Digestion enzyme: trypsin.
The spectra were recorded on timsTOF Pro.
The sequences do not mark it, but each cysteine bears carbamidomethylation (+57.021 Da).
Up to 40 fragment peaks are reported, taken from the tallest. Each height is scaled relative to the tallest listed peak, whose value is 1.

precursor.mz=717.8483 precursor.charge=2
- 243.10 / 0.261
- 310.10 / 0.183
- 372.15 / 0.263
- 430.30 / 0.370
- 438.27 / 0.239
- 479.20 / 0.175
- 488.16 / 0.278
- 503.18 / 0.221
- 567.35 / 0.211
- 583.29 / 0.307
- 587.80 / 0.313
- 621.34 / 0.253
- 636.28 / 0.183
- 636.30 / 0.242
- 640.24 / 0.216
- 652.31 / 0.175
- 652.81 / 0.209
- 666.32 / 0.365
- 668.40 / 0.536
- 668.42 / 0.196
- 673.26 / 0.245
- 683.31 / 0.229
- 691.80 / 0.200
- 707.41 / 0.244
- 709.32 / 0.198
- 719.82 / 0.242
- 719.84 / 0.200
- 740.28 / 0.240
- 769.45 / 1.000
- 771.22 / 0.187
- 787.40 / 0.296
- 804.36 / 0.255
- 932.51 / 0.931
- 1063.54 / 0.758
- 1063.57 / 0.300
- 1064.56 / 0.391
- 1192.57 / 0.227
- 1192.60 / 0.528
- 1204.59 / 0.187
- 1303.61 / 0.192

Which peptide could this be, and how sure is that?
NQEMYTTHGLIK
Confidence: 0.99
Alternatives: none close

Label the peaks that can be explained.
243.10 -> b(2) | 372.15 -> b(3) | 430.30 -> y(4) | 503.18 -> b(4) | 567.35 -> y(5) | 587.80 -> y(10)-18^2 | 636.28 -> b(11)-17^2 | 652.31 -> y(11)-17^2 | 652.81 -> y(11)-17^2 13C | 668.42 -> y(6) | 769.45 -> y(7) | 932.51 -> y(8) | 1063.57 -> y(9) | 1192.60 -> y(10) | 1303.61 -> y(11)-17

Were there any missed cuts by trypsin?
Missed cleavages: none.